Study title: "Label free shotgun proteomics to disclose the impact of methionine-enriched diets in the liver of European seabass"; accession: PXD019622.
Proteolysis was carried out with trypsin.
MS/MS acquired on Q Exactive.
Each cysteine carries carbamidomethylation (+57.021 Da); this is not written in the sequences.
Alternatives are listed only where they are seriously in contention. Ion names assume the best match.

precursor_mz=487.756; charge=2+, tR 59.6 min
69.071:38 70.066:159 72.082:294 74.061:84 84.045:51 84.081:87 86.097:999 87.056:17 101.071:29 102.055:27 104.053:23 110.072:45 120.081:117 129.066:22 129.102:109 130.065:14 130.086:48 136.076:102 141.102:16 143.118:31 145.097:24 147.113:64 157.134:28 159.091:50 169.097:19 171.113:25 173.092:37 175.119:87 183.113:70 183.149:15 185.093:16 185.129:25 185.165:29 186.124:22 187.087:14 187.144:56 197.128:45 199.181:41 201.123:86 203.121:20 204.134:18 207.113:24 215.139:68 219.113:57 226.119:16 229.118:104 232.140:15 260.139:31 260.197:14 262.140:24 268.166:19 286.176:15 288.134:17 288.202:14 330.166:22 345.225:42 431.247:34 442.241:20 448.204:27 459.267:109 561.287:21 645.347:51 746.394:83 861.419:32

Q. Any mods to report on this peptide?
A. No reportable modification.

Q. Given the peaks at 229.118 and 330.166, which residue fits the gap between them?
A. The spacing of 101.048 matches threonine (T), whose residue mass is 101.048.

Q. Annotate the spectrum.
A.
ion	m/z
imm L/I	86.097
y4	459.267
b2	229.118
y1	175.119
a2	201.123
imm T	74.061
y6	746.394
y5	645.347
imm W	159.091
y3	345.225
y7	861.419
internal GL-CO	143.118
internal TW-CO	260.139
internal GL	171.113
b3	330.166
y4-NH3	442.241
imm N	87.056
internal TW	288.134
y2	288.202

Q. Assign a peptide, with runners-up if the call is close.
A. IDTWNGLR (confidence 99%)

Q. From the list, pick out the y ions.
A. y1, y2, y3, y4, y5, y6 and y7.

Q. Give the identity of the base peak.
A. The annotation at m/z 86.097 is imm L/I, which stands for the immonium ion of leucine or isoleucine.

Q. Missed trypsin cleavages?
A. It has none.

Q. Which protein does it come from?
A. Lysosome membrane protein 2 (scarb2a, A0A8C4DEG6), residues 232 to 239.